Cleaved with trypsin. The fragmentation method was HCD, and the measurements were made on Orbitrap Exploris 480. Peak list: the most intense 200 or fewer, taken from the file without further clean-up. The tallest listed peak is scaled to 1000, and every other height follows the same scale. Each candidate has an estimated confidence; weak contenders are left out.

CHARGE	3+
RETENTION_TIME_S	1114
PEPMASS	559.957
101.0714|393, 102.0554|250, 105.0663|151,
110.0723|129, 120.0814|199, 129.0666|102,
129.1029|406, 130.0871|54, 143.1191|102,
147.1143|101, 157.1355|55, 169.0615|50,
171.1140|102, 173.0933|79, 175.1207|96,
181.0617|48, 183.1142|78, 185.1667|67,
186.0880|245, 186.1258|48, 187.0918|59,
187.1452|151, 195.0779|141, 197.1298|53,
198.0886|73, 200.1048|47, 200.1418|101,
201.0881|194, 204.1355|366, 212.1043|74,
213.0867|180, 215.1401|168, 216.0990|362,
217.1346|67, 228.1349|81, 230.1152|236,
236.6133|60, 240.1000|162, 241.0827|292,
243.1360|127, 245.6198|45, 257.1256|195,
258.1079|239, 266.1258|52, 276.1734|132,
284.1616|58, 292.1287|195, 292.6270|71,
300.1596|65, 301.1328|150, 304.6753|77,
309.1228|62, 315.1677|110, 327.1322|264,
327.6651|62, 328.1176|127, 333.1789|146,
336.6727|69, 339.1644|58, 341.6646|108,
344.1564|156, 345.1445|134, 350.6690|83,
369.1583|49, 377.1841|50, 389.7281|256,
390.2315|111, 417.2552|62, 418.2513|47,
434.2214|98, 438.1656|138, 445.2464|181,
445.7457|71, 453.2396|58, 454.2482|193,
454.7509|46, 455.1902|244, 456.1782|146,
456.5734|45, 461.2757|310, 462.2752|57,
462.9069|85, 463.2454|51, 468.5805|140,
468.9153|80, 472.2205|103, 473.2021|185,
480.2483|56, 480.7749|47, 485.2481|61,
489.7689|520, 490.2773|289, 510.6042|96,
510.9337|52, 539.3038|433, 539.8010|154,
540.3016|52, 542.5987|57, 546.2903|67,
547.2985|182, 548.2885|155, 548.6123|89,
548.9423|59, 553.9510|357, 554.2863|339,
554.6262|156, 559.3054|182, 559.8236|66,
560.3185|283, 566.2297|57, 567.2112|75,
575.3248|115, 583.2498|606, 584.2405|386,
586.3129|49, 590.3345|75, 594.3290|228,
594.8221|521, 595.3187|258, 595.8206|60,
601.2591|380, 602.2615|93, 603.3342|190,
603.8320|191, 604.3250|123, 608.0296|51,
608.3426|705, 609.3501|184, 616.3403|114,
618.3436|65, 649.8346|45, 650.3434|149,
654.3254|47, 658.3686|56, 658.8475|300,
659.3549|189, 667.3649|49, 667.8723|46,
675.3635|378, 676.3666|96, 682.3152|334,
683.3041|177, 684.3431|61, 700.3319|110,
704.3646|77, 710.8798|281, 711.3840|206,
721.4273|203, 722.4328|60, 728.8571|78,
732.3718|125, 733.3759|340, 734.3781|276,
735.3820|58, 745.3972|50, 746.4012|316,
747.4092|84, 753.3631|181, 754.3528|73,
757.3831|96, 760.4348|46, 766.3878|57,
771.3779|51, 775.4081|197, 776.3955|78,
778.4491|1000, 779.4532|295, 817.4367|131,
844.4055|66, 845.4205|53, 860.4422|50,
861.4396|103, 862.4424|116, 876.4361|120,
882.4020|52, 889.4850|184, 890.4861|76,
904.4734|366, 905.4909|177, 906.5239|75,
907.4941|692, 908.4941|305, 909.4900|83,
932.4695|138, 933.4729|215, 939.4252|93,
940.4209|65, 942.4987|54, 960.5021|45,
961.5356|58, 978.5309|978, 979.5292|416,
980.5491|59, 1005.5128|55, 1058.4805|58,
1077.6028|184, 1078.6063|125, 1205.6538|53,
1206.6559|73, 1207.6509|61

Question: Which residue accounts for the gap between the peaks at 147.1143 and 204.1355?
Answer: For a gap of 57.0212, the match is glycine (G), with residue mass 57.0215.

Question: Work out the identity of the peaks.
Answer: 147.1143 = y1 +K, 204.1355 = y2 +G, 333.1789 = y3 +E, 461.2757 = y4 +K, 608.3426 = y5 +F, 304.6753 = y5 2+, 721.4273 = y6 +L, 778.4491 = y7 +G, 389.7281 = y7 2+, 907.4941 = y8 +E, 454.2482 = y8 2+, 978.5309 = y9 +A, 489.7689 = y9 2+, 1077.6028 = y10 +V, 539.3038 = y10 2+, 1205.6538 = y11 +Q, 603.3342 = y11 2+, 667.3649 = y12 2+ +Q, 710.8798 = y13 2+ +S, 775.4081 = y14 2+ +E, 258.1079 = b2 +QE, 345.1445 = b3 +S, 473.2021 = b4 +Q, 601.2591 = b5 +Q, 700.3319 = b6 +V, 771.3779 = b7 +A, 766.3878 = b14 2+, 129.1029 = y1-H2O, 130.0871 = y1-NH3, 186.1258 = y2-H2O, 315.1677 = y3-H2O, 590.3345 = y5-H2O, 760.4348 = y7-H2O, 889.4850 = y8-H2O, 445.2464 = y8-H2O 2+, 594.3290 = y11-H2O 2+, 594.8221 = y11-NH3 2+, 658.8475 = y12-NH3 2+, 240.1000 = b2-H2O, 241.0827 = b2-NH3, 327.1322 = b3-H2O, 328.1176 = b3-NH3, 455.1902 = b4-H2O, 456.1782 = b4-NH3, 583.2498 = b5-H2O, 584.2405 = b5-NH3, 682.3152 = b6-H2O, 683.3041 = b6-NH3, 753.3631 = b7-H2O, 882.4020 = b8-H2O, 939.4252 = b9-H2O, 728.8571 = b13-H2O 2+, 101.0714 = a1, 230.1152 = a2, 553.9510 = precursor-H2O 3+, 143.1191 = int. VA-CO, 171.1140 = int. VA, 173.0933 = int. AE-CO, 198.0886 = int. SQ-H2O, 200.1418 = int. QV-CO, 201.0881 = int. AE, 216.0990 = int. SQ, 228.1349 = int. QV, 257.1256 = int. QQ, 276.1734 = int. FK, 300.1596 = int. VAE, 344.1564 = int. SQQ, 102.0554 = imm. E, 120.0814 = imm. F, 390.2315 = y7 2+ isotope, 445.7457 = y8-H2O 2+ isotope, 454.7509 = y8 2+ isotope, 462.2752 = y4 isotope, 539.8010 = y10 2+ isotope, 540.3016 = y10 2+ 2nd isotope, 554.2863 = precursor-H2O 3+ isotope, 554.6262 = precursor-H2O 3+ 2nd isotope, 595.3187 = y11-NH3 2+ isotope, 595.8206 = y11-NH3 2+ 2nd isotope, 602.2615 = b5 isotope, 603.8320 = y11 2+ isotope, 609.3501 = y5 isotope, 659.3549 = y12-NH3 2+ isotope, 667.8723 = y12 2+ isotope, 711.3840 = y13 2+ isotope, 722.4328 = y6 isotope, 779.4532 = y7 isotope, 890.4861 = y8-H2O isotope, 908.4941 = y8 isotope, 909.4900 = y8 2nd isotope, 940.4209 = b9-H2O isotope, 979.5292 = y9 isotope, 1078.6063 = y10 isotope, 1206.6559 = y11 isotope, 1207.6509 = y11 2nd isotope

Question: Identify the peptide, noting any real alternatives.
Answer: QESQQVAEGLFKEGK, probability 0.99
Apparently also in the isolation window: LTSAAGALGMAR/2 at m/z 559.81, with 175.1207 = y1, 215.1401 = b2, 434.2214 = y4, 618.3436 = y6, 675.3635 = y7, 746.4012 = y8, 817.4367 = y9, 904.4734 = y10